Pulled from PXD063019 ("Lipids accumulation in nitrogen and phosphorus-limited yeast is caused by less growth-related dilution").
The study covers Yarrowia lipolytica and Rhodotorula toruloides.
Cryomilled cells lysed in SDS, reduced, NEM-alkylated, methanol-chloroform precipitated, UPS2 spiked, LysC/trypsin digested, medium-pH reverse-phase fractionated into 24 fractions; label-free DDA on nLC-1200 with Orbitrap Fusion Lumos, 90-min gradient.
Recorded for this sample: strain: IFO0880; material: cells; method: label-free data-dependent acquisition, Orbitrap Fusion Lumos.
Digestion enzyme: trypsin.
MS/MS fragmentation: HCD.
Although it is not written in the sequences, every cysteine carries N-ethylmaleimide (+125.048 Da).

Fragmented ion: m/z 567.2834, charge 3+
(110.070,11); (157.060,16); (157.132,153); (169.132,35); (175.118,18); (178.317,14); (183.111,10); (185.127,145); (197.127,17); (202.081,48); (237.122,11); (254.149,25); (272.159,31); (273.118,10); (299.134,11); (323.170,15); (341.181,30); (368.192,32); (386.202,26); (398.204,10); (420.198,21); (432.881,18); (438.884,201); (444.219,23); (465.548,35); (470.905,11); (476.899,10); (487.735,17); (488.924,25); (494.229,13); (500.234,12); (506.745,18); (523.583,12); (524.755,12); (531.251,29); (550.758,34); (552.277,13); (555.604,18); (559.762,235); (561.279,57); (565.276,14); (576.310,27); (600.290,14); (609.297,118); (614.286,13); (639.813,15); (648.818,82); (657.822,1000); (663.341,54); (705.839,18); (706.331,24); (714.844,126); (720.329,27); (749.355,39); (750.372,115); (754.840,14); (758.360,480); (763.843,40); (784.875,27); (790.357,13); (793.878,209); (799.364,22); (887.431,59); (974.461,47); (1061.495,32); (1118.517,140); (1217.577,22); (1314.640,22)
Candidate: LASNPVGSSHSSGSSAVR (very strong, 99%)
Mods: none | Molecular formula: C68H114N24O27 | Calculated monoisotopic mass: 1698.8285 Da | Error: -0.1 ppm | Explained intensity: 86% | Protein match: non-specific serine/threonine protein kinase (FGENESH: predicted gene_12.273, A0A0K3CNI5) | Protein positions: 213-230 | Species: Rhodotorula toruloides | Stretches of unproven order: G13-V17
Matched peaks:
- 110.070: immonium H
- 157.132: a2
- 169.132: internal PV-CO
- 175.118: y1
- 185.127: b2
- 197.127: internal PV
- 202.081: internal SN
- 254.149: b3-H2O
- 272.159: b3
- 273.118: internal ASN
- 299.134: internal SNP
- 323.170: y7-H2O++
- 341.181: internal PVGS
- 368.192: b4-H2O
- 386.202: b4
- 398.204: internal SNPV
- 444.219: y9++
- 476.899: y15+++
- 487.735: y10++
- 531.251: y11++
- 550.758: y12-H2O++
- 559.762: y12++
- 561.279: precursor-H2O+++
- 565.276: internal PVGSSH
- 576.310: y6
- 600.290: y13-H2O++
- 609.297: y13++
- 648.818: y14-H2O++
- 657.822: y14++
- 663.341: y7
- 705.839: y15-H2O++
- 706.331: y15-NH3++
- 714.844: y15++
- 749.355: y16-H2O++
- 750.372: y8
- 758.360: y16++
- 784.875: y17-H2O++
- 793.878: y17++
- 887.431: y9
- 974.461: y10
- 1061.495: y11
- 1118.517: y12
- 1217.577: y13
- 1314.640: y14